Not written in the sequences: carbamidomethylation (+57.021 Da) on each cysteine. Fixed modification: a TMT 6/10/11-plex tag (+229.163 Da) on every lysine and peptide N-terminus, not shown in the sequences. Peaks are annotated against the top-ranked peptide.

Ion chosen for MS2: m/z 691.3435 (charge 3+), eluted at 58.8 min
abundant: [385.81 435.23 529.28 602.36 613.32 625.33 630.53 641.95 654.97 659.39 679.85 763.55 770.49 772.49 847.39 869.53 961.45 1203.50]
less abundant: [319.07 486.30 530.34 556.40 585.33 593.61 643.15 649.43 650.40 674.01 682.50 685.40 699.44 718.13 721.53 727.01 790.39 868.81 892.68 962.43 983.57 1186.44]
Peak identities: 319.07 is y2 +HY, 529.28 is y4 +PL, 630.53 is y5 +T, 790.39 is y6 +C, 847.39 is y7 +G, 961.45 is y8 +N, 1203.50 is y10 +NQ, 602.36 is y10++, 486.30 is b3 +GAQ, 585.33 is b4 +V, 699.44 is b5 +N, 770.49 is b6 +A, 869.53 is b7 +V, 983.57 is b8 +N, 556.40 is b9++ +Q, 613.32 is b10++ +N, 641.95 is b11++ +G, 772.49 is b13++ +CT, 763.55 is b13-H2O++, 685.40 is prec-H2O+++, 530.34 is y4 iso1, 962.43 is y8 iso1
Assignment: GAQVNAVNQNGCTPLHY - 0.99
Mods: only the fixed ones
Elemental formula: C85[13C]4H139N26[15N]O28S
Mass error: -1.0 ppm
Bonds covered: 12 of 16
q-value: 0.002
Species: Homo sapiens
Termini: one end was not made by the enzyme
Order not fixed by the main ion series: G1-Q3, P14-L15, H16-Y17

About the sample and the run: organism=Homo sapiens. Enzyme used for proteolysis: trypsin. Precursors were fragmented using CID; instrument: Orbitrap Fusion Lumos. Fragment masses are of low resolution, good to about 0.5 m/z.